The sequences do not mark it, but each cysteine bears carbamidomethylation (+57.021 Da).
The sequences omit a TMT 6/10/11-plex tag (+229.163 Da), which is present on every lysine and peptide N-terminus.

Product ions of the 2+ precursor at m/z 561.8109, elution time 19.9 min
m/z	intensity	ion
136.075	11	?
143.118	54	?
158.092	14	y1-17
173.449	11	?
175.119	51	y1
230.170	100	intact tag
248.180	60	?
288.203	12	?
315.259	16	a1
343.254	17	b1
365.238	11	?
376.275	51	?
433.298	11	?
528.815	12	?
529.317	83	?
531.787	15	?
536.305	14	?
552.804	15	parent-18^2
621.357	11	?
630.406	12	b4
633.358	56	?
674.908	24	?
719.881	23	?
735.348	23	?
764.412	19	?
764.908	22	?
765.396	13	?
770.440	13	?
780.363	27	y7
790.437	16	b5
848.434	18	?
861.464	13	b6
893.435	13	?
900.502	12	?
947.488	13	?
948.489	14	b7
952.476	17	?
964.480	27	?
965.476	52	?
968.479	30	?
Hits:
1) LSLSCASR - 0.80
2) ISTAQMSR - 0.15
More than one peptide fits the precursor and some of the fragments.

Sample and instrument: Origin (species): Arabidopsis thaliana. Sample details: material: seedling. Peptides were generated by digestion with trypsin. The mass spectrometer used was Q Exactive, with HCD as the fragmentation method.